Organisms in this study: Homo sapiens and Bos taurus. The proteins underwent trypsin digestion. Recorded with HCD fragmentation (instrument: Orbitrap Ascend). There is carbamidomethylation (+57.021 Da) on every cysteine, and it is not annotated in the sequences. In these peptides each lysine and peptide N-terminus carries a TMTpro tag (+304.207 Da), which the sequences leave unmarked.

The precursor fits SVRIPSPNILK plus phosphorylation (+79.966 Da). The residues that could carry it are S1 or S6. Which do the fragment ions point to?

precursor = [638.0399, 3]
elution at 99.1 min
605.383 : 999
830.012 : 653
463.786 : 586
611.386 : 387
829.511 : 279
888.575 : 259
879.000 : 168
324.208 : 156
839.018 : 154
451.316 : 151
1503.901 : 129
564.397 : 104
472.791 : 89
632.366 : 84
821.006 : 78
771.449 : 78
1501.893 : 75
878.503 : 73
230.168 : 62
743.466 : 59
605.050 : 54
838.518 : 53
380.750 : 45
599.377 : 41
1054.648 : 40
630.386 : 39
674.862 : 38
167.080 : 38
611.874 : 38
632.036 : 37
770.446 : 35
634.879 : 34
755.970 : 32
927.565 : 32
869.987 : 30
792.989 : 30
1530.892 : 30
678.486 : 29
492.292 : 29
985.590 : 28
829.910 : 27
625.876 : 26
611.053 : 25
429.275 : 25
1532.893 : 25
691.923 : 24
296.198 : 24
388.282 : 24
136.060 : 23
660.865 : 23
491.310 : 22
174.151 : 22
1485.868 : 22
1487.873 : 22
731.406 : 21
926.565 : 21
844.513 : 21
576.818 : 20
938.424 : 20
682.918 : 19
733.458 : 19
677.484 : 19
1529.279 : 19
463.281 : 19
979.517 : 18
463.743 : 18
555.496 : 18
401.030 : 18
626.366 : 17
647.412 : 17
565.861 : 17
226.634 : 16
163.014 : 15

Modification site S6, peptide SVRIPS[Phospho]PNILK. S6, not S1, is consistent with b3^2+ at 324.208, b4^2+ at 380.750 and b5^2+ at 429.275.

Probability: 99%
Peak labels:
mz,ion
324.208,b3^2+
380.750,b4^2+
429.275,b5^2+
451.316,y1
463.786,b6-98^2+
491.310,b2
564.397,y2
576.818,y7^2+
605.383,precursor-98^3+
625.876,b9-98^2+
630.386,b3-17
632.036,precursor-18^3+
632.366,precursor-17^3+
647.412,b3
674.862,b9^2+
677.484,y3
731.406,b10^2+
743.466,b4-17
888.575,y5
926.565,b6-98
1054.648,y7-98